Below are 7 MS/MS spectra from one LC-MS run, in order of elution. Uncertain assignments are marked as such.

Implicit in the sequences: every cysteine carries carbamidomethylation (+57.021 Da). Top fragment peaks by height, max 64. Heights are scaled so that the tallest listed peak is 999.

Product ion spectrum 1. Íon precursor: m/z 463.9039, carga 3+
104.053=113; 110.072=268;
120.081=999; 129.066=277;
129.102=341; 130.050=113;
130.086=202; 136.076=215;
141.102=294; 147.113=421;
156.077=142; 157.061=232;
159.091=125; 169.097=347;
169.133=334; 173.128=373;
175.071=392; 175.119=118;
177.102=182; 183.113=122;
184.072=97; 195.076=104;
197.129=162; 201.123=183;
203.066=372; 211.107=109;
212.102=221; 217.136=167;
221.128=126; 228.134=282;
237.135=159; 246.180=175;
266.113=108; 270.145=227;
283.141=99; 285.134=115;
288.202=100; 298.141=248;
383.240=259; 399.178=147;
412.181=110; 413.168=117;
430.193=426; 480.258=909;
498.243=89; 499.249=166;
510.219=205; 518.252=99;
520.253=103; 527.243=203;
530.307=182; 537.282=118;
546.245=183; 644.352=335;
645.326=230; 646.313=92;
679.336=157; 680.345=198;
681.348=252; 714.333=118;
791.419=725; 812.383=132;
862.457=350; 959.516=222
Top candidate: ISNDPLWQKCK via the M+1 peak (0.40)
Precursor neutral mass: 1388.690 Da (M+1 peak)
Ions assigned: y1 (147.113); y6 (862.457); y7 (959.516); y7++ (480.258); b2 (201.123); b4 (430.193); b5 (527.243); y1-H2O (129.102); y1-NH3 (130.086); b2-H2O (183.113); b3-NH3 (298.141); b4-H2O (412.181); b4-NH3 (413.168); b5-NH3 (510.219); a2 (173.128); a5 (499.249); Imm-W (159.091)

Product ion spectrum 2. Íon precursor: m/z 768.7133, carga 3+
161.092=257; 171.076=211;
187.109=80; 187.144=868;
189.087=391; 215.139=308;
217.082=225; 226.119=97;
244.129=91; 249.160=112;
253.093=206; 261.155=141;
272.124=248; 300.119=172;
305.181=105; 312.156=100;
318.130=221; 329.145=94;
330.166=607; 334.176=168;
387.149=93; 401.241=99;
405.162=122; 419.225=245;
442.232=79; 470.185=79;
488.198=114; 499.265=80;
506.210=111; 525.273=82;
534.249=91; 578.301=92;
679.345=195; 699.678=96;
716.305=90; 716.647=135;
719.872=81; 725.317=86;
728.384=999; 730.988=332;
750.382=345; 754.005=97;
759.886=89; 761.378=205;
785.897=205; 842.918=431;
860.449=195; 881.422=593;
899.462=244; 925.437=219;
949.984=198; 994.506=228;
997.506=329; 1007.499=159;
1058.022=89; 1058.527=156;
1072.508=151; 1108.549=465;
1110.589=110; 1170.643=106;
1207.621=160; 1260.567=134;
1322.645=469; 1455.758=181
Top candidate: STTDTLNDPFTLHVNLDSANK via the M+1 peak (0.99)
Modifications: none | Formula: C98H155N27O37 | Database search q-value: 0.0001 | Precursor neutral mass: 2303.118 Da (M+1 peak) | Residues the ladder does not order: P9-T11, N15-L16, S18-A19, N20-K21
Ions assigned: y2 (261.155); y4 (419.225); y5 (534.249); y7 (761.378); y8 (860.449); y9 (997.506); y10 (1110.589); y13 (1455.758); y13++ (728.384); y14++ (785.897); y15++ (842.918); y16++ (899.462); y17++ (949.984); y18++ (1007.499); y19++ (1058.022); y20++ (1108.549); b2 (189.087); b4 (405.162); b5 (506.210); y2-NH3 (244.129); y13-NH3++ (719.872); b2-H2O (171.076); b3-H2O (272.124); b4-H2O (387.149); b5-H2O (488.198); b7-NH3 (716.305); a2 (161.092); internal-TL-CO (187.144); internal-TL (215.139); internal-TD (217.082); internal-TTD-H2O (300.119); internal-DTL-H2O (312.156); internal-TTD (318.130); internal-DTL (330.166); internal-VNLD (442.232); internal-FTLH (499.265); y19++ isotope (1058.527)

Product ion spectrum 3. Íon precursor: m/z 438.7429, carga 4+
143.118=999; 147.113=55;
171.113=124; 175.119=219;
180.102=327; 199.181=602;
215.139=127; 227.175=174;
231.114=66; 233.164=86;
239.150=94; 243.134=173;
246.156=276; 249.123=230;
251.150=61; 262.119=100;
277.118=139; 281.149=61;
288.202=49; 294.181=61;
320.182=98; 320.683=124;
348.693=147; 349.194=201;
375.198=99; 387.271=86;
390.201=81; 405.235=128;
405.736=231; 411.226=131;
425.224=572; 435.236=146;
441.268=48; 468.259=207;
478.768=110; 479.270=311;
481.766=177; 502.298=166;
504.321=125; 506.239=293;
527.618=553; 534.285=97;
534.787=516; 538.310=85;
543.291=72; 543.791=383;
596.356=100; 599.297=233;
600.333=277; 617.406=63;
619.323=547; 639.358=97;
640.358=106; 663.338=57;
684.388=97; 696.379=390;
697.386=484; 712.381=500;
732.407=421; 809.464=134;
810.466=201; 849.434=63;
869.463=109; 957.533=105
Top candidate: GIVRPDMIHLLMEAR via the M+1 peak (0.99)
Modifications: none | Formula: C76H131N23O20S2 | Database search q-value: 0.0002 | Precursor neutral mass: 1750.942 Da (M+1 peak) | Residues the ladder does not order: G1-I2, V3-R4, P5-I8
Ions assigned: y1 (175.119); y2 (246.156); y3 (375.198); y4 (506.239); y5 (619.323); y6 (732.407); y7 (869.463); y7++ (435.236); y11++ (663.338); y13+++ (527.618); b2 (171.113); a2 (143.118); internal-VRPD (468.259)

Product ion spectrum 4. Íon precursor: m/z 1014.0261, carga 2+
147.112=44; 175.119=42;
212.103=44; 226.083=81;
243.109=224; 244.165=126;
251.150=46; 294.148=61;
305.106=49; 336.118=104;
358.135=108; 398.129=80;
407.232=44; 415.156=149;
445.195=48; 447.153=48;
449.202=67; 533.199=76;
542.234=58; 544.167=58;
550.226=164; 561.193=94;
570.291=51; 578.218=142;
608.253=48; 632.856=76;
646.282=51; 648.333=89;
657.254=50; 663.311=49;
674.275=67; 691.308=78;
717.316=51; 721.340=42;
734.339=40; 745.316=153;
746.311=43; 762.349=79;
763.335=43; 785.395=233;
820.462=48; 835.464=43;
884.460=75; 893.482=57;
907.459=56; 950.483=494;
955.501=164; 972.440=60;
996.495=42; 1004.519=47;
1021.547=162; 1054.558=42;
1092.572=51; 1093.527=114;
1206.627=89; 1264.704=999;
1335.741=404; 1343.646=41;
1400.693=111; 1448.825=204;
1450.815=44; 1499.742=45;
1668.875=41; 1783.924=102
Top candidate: NQDGYLAPLVAVHFEQPK via the M+1 peak (0.99)
Modifications: none | Formula: C93H140N24O27 | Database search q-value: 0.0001 | Precursor neutral mass: 2026.038 Da (M+1 peak) | Residues the ladder does not order: N1-Q2, P8-L9, F14-Q16
Ions assigned: y1 (147.112); y2 (244.165); y5 (648.333); y6 (785.395); y7 (884.460); y8 (955.501); y9 (1054.558); y11 (1264.704); y11++ (632.856); y12 (1335.741); y13 (1448.825); y16 (1783.924); b2 (243.109); b3 (358.135); b4 (415.156); b5 (578.218); b6 (691.308); b7 (762.349); b2-NH3 (226.083); b4-NH3 (398.129); b5-NH3 (561.193); b6-NH3 (674.275); b7-NH3 (745.316); a5 (550.226); a6 (663.311); precursor-H2O++ (1004.519); internal-DGY (336.118); internal-DGYL (449.202); internal-HFEQ (542.234)

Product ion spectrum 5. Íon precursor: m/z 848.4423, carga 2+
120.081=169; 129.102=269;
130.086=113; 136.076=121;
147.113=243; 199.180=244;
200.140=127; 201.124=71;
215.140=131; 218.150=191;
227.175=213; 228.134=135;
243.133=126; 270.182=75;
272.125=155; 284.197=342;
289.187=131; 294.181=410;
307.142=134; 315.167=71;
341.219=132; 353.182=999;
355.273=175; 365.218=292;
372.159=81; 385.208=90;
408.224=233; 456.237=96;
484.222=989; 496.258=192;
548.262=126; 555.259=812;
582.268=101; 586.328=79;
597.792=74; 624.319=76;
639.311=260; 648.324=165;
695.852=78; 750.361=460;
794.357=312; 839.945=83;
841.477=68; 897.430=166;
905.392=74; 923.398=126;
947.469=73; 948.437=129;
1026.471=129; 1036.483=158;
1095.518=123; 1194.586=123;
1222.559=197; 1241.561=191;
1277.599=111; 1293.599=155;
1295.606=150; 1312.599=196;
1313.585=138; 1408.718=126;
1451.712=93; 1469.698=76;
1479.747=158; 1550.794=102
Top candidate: ILGVASQEFPAFQCK via the M+1 peak (0.90)
Modifications: only the fixed ones | Formula: C77H119N19O22S | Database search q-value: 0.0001 | Precursor neutral mass: 1694.870 Da (M+1 peak) | Residues the ladder does not order: S6-Q7, P10-A11, F12-Q13
Ions assigned: y1 (147.113); y2 (307.142); y4 (582.268); y6 (750.361); y7 (897.430); y8 (1026.471); y10 (1241.561); y11 (1312.599); b2 (227.175); b3 (284.197); y1-H2O (129.102); y1-NH3 (130.086); a2 (199.180); internal-GVA (228.134); internal-LGV (270.182); internal-GVAS (315.167); internal-LGVA (341.219); Imm-F (120.081)

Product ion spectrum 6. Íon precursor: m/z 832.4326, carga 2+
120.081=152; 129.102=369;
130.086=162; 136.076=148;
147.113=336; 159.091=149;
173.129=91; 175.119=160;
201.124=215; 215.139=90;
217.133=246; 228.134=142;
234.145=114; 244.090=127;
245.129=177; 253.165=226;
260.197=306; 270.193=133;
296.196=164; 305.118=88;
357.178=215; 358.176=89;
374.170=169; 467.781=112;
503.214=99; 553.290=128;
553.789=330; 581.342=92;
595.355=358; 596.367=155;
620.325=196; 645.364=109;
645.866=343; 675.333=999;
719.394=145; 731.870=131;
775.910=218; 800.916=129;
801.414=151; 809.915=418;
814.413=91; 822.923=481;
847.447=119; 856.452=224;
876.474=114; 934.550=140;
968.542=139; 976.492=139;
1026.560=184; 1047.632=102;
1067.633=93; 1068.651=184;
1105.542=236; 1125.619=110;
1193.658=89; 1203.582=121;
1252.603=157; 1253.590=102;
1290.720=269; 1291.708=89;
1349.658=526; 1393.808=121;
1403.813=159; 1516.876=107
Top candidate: LSIPFEEQVSGELSK via the M+1 peak (0.99)
Modifications: none | Formula: C74H119N17O26 | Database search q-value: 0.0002 | Precursor neutral mass: 1662.851 Da (M+1 peak) | Residues the ladder does not order: L1-S2, S10-L13
Ions assigned: y1 (147.113); y2 (234.145); y6 (620.325); y7 (719.394); y8 (847.447); y9 (976.492); y10 (1105.542); y11 (1252.603); y12 (1349.658); y12++ (675.333); y13++ (731.870); b2 (201.124); y1-H2O (129.102); y1-NH3 (130.086); b3-H2O (296.196); a2 (173.129); precursor-H2O++ (822.923); internal-EQV (357.178); internal-PFE (374.170); internal-PFEE (503.214); Imm-F (120.081)

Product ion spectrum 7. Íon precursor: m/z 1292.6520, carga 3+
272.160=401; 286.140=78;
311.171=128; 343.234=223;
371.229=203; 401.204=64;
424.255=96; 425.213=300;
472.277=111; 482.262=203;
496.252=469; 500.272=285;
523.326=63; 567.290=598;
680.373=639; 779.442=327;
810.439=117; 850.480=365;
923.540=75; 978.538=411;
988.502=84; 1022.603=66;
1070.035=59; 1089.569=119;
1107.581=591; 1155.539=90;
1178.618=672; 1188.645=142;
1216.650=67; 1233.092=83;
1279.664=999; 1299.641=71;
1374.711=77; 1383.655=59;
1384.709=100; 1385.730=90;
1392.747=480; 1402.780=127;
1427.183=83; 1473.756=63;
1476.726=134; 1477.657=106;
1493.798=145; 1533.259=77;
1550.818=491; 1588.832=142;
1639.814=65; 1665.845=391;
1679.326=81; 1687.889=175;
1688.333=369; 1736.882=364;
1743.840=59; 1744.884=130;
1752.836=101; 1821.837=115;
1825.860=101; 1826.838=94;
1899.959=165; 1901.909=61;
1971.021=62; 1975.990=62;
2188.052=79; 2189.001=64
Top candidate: TLGVEPNVIVGHSVGEVGCAYADGTLTAEQAVLAAYSR via the M+1 peak (0.99)
Modifications: only the fixed ones | Formula: C168H268N46O57S | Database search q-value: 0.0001 | Precursor neutral mass: 3874.934 Da (M+1 peak) | Residues the ladder does not order: T1-G3, N7-V8, G11-V14, G15-E16, G18-A20, Y36-R38
Ions assigned: y3 (425.213); y4 (496.252); y5 (567.290); y6 (680.373); y7 (779.442); y8 (850.480); y9 (978.538); y10 (1107.581); y11 (1178.618); y12 (1279.664); y13 (1392.747); y14 (1493.798); y15 (1550.818); y16 (1665.845); y17 (1736.882); y18 (1899.959); y21 (2188.052); y28++ (1427.183); y29++ (1476.726); y30++ (1533.259); y32++ (1639.814); y33++ (1688.333); b3 (272.160); b4 (371.229); b5 (500.272); b8 (810.439); b14 (1402.780); b16 (1588.832); b17 (1687.889); b20 (1975.990); b20++ (988.502); b21++ (1070.035); y10-H2O (1089.569); y33-H2O++ (1679.326); y34-H2O++ (1743.840); b5-H2O (482.262); b14-NH3 (1385.730); b25-H2O++ (1233.092); a4 (343.234); a5 (472.277); internal-GVE (286.140); internal-PNV (311.171); internal-PNVI (424.255); internal-PNVIV (523.326)

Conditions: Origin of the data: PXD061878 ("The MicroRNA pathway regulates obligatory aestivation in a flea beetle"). Source species: Psylliodes chrysocephalus. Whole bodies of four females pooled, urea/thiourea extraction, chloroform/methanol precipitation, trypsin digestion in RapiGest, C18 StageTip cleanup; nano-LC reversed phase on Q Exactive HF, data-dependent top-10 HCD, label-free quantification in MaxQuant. Sample details: material: whole body, adult females (pool of 4). The proteins had been digested by trypsin. The spectra were recorded with HCD fragmentation.